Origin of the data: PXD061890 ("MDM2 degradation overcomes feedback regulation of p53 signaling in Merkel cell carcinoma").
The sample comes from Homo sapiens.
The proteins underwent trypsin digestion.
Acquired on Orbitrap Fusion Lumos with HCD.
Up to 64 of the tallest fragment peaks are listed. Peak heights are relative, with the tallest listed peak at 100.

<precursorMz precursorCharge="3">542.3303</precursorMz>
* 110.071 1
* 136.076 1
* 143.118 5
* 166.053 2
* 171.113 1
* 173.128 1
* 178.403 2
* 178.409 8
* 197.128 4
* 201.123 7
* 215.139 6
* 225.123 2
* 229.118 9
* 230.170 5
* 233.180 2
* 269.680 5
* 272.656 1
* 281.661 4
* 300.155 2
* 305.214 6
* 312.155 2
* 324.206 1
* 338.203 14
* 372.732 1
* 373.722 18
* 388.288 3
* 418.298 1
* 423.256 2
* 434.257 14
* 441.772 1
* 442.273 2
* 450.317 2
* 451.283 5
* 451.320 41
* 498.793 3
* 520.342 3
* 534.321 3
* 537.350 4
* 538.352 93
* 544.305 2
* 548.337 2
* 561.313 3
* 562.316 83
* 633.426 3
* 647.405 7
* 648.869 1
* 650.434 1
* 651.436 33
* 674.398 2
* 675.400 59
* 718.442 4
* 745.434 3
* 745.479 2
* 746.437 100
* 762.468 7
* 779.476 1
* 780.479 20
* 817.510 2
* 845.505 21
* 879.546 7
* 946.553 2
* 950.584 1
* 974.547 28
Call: (tmtpro)-EQLAVELSK(tmtpro), high
Modified residues: a TMTpro tag on the N-terminus and a TMTpro tag on K9; Calculated mass: 1623.9693 Da; Source protein: A-kinase anchor protein 9 (AKAP9, Q99996); Order not shown by the fragments: none
Labelled peaks:
* 110.071 1 ?
* 136.076 1 ?
* 143.118 5 internal-AV-CO
* 166.053 2 ?
* 171.113 1 internal-AV
* 173.128 1 internal-LS-CO
* 178.403 2 ?
* 178.409 8 ?
* 197.128 4 ?
* 201.123 7 internal-LS
* 215.139 6 ?
* 225.123 2 ?
* 229.118 9 internal-VE
* 230.170 5 ?
* 233.180 2 ?
* 269.680 5 y2 2+
* 272.656 1 ?
* 281.661 4 ?
* 300.155 2 internal-AVE
* 305.214 6 intact tag
* 312.155 2 ?
* 324.206 1 ?
* 338.203 14 ?
* 372.732 1 ?
* 373.722 18 ?
* 388.288 3 ?
* 418.298 1 ?
* 423.256 2 ?
* 434.257 14 b1
* 441.772 1 ?
* 442.273 2 ?
* 450.317 2 ?
* 451.283 5 ?
* 451.320 41 y1
* 498.793 3 ?
* 520.342 3 y2-H2O
* 534.321 3 a2
* 537.350 4 ?
* 538.352 93 y2
* 544.305 2 b2-H2O
* 548.337 2 ?
* 561.313 3 ?
* 562.316 83 b2
* 633.426 3 y3-H2O
* 647.405 7 a3
* 648.869 1 ?
* 650.434 1 ?
* 651.436 33 y3
* 674.398 2 ?
* 675.400 59 b3
* 718.442 4 a4
* 745.434 3 ?
* 745.479 2 ?
* 746.437 100 b4
* 762.468 7 y4-H2O
* 779.476 1 ?
* 780.479 20 y4
* 817.510 2 a5
* 845.505 21 b5
* 879.546 7 y5
* 946.553 2 a6
* 950.584 1 y6
* 974.547 28 b6